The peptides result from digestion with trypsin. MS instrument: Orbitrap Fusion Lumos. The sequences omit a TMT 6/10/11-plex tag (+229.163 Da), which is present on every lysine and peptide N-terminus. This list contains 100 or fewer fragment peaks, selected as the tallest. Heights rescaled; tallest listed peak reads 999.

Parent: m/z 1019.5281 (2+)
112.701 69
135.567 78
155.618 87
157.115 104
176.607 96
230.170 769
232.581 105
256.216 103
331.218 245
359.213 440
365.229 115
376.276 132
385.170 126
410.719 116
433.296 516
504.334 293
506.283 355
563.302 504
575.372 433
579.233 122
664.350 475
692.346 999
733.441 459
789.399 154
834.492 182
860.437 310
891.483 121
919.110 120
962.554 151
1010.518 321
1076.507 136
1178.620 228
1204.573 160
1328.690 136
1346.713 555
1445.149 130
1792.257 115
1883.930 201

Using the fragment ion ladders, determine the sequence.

Precursor neutral mass is 2037.042 Da (m/z 1019.5281, charge state 2+).

y ladder, starting at 19.018 for water plus a proton, read from the C-terminus:
y1 376.276: +357.258 = K(+229.16)
y2 433.296: +57.020 = G
y3 504.334: +71.038 = A
y4 575.372: +71.038 = A
y6 733.441: +158.069 = a gap consistent with A + S, or G + T
y7 834.492: +101.051 = T
y8 962.554: +128.062 = Q
y10 1178.620: +216.066 = a gap consistent with D + T, or E + S
y12 1346.713: +168.093 = a gap consistent with A + P
Going from the last y ion to the whole peptide (MH+): 691.34 = a gap that this step does not resolve

b ladder from the N-terminus, baseline proton = 1.007:
b1 359.213: +358.206 = E with the terminal +229.16
b2 506.283: +147.070 = F
b3 563.302: +57.019 = G
b4 692.346: +129.044 = E
b5 789.399: +97.053 = P
b6 860.437: +71.038 = A
b8 1076.507: +216.070 = a gap consistent with D + T, or E + S
b9 1204.573: +128.066 = Q

The steps fix EFGEPA[gap 216.070]QT[gap 158.069]AAGK, where a mass stands for residues that they leave open.

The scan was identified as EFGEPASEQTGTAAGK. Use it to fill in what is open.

216.070 Da is SE, whose residues add up to 216.075.
158.069 Da is GT, whose residues add up to 158.069.
Total: 2037.042 Da calculated, 2037.042 Da from the precursor.

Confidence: high, 99%
Peak identities:
intact tag 230.17
a1 331.22
b1 359.21
y1 376.28
int(EPAS) 385.17
y2 433.30
y3 504.33
b2 506.28
b3 563.30
y4 575.37
a4 664.35
b4 692.35
y6 733.44
b5 789.40
y7 834.49
b6 860.44
y8 962.55
parent-H2O 2+ 1010.52
b8 1076.51
y10 1178.62
b9 1204.57
y12-H2O 1328.69
y12 1346.71